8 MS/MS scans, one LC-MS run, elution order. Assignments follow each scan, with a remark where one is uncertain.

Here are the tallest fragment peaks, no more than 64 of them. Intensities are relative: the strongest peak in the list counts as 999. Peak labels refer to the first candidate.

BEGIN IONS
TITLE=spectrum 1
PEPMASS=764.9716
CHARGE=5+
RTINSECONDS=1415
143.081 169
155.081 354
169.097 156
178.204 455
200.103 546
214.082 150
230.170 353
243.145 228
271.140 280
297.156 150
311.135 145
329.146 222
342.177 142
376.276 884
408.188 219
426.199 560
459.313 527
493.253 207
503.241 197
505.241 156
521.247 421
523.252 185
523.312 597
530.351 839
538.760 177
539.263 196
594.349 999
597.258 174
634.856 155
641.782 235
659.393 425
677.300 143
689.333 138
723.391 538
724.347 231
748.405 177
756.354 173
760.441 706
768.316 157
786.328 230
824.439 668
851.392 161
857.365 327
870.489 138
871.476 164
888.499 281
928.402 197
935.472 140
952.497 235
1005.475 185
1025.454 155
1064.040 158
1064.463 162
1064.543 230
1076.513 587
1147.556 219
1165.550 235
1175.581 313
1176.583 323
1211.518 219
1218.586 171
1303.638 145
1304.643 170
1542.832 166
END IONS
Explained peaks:
594.349	y3+
376.276	y1+
530.351	y3-CH4SO+
760.441	y5-CH4SO+
824.439	y5+
523.312	y2+
426.199	b5+
200.103	int AAG
723.391	y4+
459.313	y2-CH4SO+
659.393	y4-CH4SO+
521.247	int PASQH
230.170	cleaved tag
888.499	y6-CH4SO+
271.140	int AAAG
952.497	y6+
1064.543	y19++ isotope
329.146	b4+
1211.518	b14+
408.188	b5-H2O+
523.252	b6+
1542.832	y14-CH4SO+
1064.463	b13-H2O+
851.392	b10+
1064.040	y19++
505.241	b6-H2O+
214.082	b3-H2O+
311.135	b4-H2O+
935.472	y6-NH3+
Candidate: SSGPPPPSGSSGSEAAAGAAAPASQHPATGTGAVQTEAM(ox)K(tmt) (confidence 90%)
Calculated monoisotopic mass: 3819.8173 Da; Error: +1.1 ppm; Cleavages seen: 12 of 39; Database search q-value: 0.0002

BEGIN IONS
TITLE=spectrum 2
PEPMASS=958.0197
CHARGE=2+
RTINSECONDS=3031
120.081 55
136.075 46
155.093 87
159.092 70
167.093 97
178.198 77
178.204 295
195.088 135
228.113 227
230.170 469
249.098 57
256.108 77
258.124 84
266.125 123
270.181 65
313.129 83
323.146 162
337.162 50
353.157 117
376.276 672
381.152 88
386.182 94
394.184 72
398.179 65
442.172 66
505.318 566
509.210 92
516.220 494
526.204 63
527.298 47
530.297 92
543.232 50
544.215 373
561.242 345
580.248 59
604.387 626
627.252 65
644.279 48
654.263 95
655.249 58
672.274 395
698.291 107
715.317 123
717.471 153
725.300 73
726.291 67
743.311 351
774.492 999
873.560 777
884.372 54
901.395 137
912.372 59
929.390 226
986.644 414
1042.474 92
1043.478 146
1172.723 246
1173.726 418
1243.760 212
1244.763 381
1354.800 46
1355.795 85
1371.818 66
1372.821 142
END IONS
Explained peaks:
774.492	y5+
873.560	y6+
376.276	y1+
604.387	y3+
505.318	y2+
516.220	a5+
230.170	cleaved tag
986.644	y7+
672.274	b6+
544.215	b5+
743.311	b7+
1172.723	y8+
929.390	b8+
1243.760	y9+
323.146	int GHQ
717.471	y4+
901.395	a8+
195.088	int GH
266.125	int HQ
715.317	a7+
167.093	int GH-CO
654.263	b6-H2O+
386.182	int QAW
1042.474	b9+
381.152	int GEGH
258.124	int AW
725.300	b7-H2O+
394.184	int GHQA
159.092	imm(W)
726.291	b7-NH3+
1371.818	y10+
270.181	int IVG
526.204	b5-H2O+
912.372	b8-NH3+
655.249	b6-NH3+
337.162	int HQA
644.279	a6+
1354.800	y10-NH3+
136.075	imm(Y)
Candidate: YGEGHQAWIVGIVEK(tmt) (confidence 99%)
Calculated monoisotopic mass: 1914.0202 Da; Error: +2.4 ppm; Cleavages seen: 10 of 14; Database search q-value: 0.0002

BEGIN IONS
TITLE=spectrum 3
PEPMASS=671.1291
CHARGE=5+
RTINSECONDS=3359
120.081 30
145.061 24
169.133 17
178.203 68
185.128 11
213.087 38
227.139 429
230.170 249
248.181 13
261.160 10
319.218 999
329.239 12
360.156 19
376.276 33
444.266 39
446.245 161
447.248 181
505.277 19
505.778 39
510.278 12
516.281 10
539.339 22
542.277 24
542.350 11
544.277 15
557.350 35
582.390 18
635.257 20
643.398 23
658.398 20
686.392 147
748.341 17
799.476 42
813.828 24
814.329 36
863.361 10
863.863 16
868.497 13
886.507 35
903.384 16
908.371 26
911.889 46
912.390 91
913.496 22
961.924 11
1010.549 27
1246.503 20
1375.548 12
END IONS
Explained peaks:
230.170	cleaved tag
686.392	b4+
912.390	y16++ isotope
911.889	y16++
799.476	b5+
444.266	b2+
814.329	y14++ isotope
557.350	b3+
886.507	b6+
120.081	imm(F)
908.371	y7+
813.828	y14++
539.339	b3-H2O+
1246.503	y10+
635.257	y5+
658.398	a4+
748.341	y6+
863.863	y15++ isotope
903.384	y16-NH3++
868.497	b6-H2O+
329.239	b1+
1375.548	y11+
863.361	y15++
Candidate: (tmt)-VDLEISPDFLAVPVGGHENSHC(cam)IC(cam)GNER selected as M+1 (confidence 99%)
Calculated monoisotopic mass: 3349.6023 Da; Cleavages seen: 14 of 27; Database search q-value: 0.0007

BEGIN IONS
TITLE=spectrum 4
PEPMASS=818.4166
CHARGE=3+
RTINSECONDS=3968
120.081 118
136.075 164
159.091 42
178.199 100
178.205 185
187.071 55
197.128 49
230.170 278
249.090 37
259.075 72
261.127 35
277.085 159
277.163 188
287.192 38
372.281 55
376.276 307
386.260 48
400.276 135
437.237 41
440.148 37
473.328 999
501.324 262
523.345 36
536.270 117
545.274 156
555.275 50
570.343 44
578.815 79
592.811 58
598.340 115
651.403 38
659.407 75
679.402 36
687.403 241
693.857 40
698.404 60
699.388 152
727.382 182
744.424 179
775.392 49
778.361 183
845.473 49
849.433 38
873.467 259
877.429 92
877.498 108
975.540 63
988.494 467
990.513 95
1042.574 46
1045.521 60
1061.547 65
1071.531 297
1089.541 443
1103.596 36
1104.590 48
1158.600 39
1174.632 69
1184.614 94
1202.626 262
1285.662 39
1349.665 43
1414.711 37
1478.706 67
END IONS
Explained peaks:
473.328	y2+
988.494	b7+
1089.541	b8+
376.276	y1+
1071.531	b8-H2O+
230.170	cleaved tag
501.324	b3+
1202.626	b9+
873.467	b6+
687.403	b4+
277.163	y3-NH3++
744.424	b5+
136.075	imm(Y)
277.085	int M(ox)E
699.388	y4+
400.276	b2+
1184.614	b9-H2O+
659.407	a4+
259.075	int M(ox)E-H2O
1174.632	a9+
1478.706	b11+
1061.547	a8+
975.540	y6+
187.071	int GE
372.281	a2+
845.473	a6+
570.343	y3+
1349.665	b10+
159.091	imm(W)
1285.662	b10-CH4SO+
287.192	b1+
249.090	int M(ox)E-CO
1414.711	b11-CH4SO+
440.148	int M(ox)EY
261.127	int LM(ox)
Candidate: (tmt)-GITWGEDTLM(ox)EYLEN(-nh3)PK(tmt) (confidence 75%)

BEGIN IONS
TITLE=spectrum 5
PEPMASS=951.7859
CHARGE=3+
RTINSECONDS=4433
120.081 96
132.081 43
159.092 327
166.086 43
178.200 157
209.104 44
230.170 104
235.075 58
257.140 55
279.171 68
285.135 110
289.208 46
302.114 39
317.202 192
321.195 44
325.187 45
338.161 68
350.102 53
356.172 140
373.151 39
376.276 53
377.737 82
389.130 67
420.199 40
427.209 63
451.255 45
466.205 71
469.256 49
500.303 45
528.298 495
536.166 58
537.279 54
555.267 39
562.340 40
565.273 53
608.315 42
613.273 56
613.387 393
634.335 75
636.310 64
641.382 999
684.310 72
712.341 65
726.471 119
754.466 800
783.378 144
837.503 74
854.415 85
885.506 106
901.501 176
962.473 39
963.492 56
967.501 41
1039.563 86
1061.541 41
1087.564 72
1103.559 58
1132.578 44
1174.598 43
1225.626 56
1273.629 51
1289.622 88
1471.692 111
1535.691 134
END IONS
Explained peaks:
641.382	b4+
754.466	b5+
528.298	b3+
613.387	a4+
159.092	imm(W)
317.202	b1+
901.501	b6+
356.172	int AHF
1535.691	b12+
726.471	a5+
1471.692	b12-CH4SO+
285.135	int HF
230.170	cleaved tag
120.081	imm(F)
1289.622	b10+
1039.563	b8-CH4SO+
634.335	y5+
837.503	b6-CH4SO+
466.205	int EQAH
279.171	y2+
389.130	int SDAD
427.209	int AHFA
235.075	int M(ox)S
1103.559	b8+
1225.626	b10-CH4SO+
257.140	int HF-CO
350.102	int M(ox)SD
469.256	int HFAL
289.208	a1+
500.303	a3+
325.187	int PNI
1132.578	y10+
209.104	int AH
1174.598	b9+
166.086	y1+
1061.541	y9+
962.473	y8+
373.151	int DWA
302.114	int DW
Candidate: (tmt)-SPNIIM(ox)SDADMDWAVEQAHFALF (confidence 99%)
Calculated monoisotopic mass: 2852.3352 Da; Error: +0.2 ppm; Cleavages seen: 15 of 22; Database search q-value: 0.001

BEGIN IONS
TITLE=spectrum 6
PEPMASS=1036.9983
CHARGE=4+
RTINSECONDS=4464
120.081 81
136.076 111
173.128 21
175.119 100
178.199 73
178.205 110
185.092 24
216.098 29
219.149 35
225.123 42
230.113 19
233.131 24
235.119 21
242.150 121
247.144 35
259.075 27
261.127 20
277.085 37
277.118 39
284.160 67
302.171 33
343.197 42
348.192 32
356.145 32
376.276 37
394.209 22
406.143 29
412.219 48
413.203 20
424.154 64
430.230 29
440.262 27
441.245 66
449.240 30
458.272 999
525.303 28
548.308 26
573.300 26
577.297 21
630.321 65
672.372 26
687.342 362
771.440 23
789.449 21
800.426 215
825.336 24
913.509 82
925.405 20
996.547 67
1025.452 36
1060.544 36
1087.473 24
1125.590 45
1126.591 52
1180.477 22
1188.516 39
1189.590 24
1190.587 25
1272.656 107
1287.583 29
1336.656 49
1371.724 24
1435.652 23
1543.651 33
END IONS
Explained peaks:
458.272	y4+
687.342	y7+
800.426	y8+
242.150	b2+
136.076	imm(Y)
1272.656	y12-CH4SO+
175.119	y1+
913.509	y9+
120.081	imm(F)
996.547	y10-CH4SO+
284.160	int PSV
441.245	y4-NH3+
630.321	y6+
424.154	int FEM(ox)
1126.591	y11-CH4SO+ isotope
1336.656	y12+
412.219	b4-H2O+
1125.590	y11-CH4SO+
225.123	b2-NH3+
343.197	b3+
277.118	int FE
277.085	int EM(ox)
1060.544	y10+
219.149	int FV-CO
247.144	int FV
302.171	int TSL
348.192	int SLF
356.145	int PEE
449.240	int TSLF
430.230	b4+
216.098	int SQ
406.143	int FEM(ox)-H2O
525.303	b5-H2O+
440.262	y4-H2O+
259.075	int EM(ox)-H2O
672.372	b6-H2O+
573.300	y5+
1190.587	y11+ isotope
1371.724	y13-CH4SO+
233.131	int M(ox)L-CO
185.092	int SP
1189.590	y11+
771.440	b7-H2O+
235.119	int PH
789.449	b7+
413.203	b4-NH3+
261.127	int M(ox)L
230.113	int QT
Candidate: IQTSLFVYSIEDSSPHATPEEYSQVFEM(ox)LLGGDPSVR (confidence 90%)
Calculated monoisotopic mass: 4143.9623 Da; Error: +0.4 ppm; Cleavages seen: 14 of 36; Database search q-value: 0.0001

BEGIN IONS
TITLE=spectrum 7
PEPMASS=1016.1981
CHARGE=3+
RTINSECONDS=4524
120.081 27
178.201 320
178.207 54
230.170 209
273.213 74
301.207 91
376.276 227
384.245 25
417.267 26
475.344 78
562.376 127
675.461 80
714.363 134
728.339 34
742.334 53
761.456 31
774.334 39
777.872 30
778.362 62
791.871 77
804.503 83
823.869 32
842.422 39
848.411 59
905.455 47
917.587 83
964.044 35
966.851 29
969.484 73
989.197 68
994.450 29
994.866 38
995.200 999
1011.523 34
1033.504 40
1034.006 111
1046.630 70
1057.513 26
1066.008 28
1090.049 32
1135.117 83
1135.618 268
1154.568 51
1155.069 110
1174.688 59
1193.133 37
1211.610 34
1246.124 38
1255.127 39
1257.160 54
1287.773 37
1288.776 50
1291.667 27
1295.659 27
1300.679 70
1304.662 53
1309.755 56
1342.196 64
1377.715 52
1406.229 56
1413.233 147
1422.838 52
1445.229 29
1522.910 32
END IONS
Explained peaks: none made
Candidate: no reliable match

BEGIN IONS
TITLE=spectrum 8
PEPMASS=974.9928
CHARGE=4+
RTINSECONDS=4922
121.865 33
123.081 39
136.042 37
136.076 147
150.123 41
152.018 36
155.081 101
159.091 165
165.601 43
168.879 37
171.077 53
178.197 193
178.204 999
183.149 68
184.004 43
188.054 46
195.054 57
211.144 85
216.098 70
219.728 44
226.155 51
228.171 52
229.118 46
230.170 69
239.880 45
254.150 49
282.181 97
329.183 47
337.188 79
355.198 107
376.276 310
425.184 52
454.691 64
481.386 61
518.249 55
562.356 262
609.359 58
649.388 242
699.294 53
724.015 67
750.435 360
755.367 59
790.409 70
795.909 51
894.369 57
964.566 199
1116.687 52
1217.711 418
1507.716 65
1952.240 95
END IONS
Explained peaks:
1217.711	y9+
750.435	y4+
376.276	y1+
562.356	y2+
649.388	y3+
964.566	y6+
159.091	imm(W)
136.076	imm(Y)
355.198	int PGVT
155.081	int PG
282.181	int PLA
211.144	int PL
790.409	b7+
216.098	b2+
230.170	cleaved tag
183.149	int PL-CO
609.359	y9++
254.150	int PGV
329.183	b3+
229.118	int ID
Candidate: NTIFTNVAETSDGGVYWEGIDEPLAPGVTITSWK(tmt) (confidence 90%)
Calculated monoisotopic mass: 3895.9359 Da; Error: +1.6 ppm; Cleavages seen: 9 of 33; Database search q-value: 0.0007

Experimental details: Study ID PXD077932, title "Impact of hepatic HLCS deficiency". organism=Mus musculus. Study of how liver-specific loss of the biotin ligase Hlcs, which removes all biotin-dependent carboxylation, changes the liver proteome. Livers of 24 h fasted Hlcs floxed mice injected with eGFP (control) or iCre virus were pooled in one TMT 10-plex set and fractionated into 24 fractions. Sample conditions: run type: fraction series; material: liver; genotype: Hlcs floxed; time: 24 h fasted; tmt mix: eGFP-injected control and iCre-injected Hlcs liver knockout; fraction: 2. enzyme=trypsin. The mass spectrometer used was Orbitrap Fusion Lumos, with HCD as the fragmentation method.